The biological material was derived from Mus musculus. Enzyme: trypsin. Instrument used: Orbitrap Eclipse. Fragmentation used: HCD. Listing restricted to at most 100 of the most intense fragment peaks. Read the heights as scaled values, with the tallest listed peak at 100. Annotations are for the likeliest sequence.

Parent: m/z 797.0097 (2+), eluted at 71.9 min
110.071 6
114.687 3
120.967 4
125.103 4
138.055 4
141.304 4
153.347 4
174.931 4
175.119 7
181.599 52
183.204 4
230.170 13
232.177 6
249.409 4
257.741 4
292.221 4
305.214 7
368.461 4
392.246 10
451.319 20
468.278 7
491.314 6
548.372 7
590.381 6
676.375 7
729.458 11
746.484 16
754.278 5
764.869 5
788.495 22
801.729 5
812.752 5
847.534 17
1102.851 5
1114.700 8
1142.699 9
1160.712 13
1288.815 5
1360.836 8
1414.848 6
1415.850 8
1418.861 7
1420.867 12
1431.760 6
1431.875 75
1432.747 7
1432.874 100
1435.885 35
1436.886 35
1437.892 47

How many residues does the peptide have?
Peptide length = 8 residues.

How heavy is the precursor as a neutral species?
(m/z − 1.00728) × 2 = 1592.005 Da.

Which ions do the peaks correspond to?
y1 +K(tmtpro) 451.319, y4 +PWI 847.534, b1 +(tmtpro)-S 392.246, b2 +V 491.314, b3 +V 590.381, b4 +R 746.484, b7 +PWI 1142.699, b4-NH3 729.458, a7 1114.700, parent-NH3++ 788.495, cleaved tag 305.214

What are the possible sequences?
(tmtpro)-SVVRPWIK(tmtpro) 0.99

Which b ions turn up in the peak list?
b1, b2, b3, b4 and b7.

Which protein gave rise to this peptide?
Histidine ammonia-lyase (Hal, P35492), residues 585 to 592.

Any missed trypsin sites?
No.

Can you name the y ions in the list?
y1 and y4.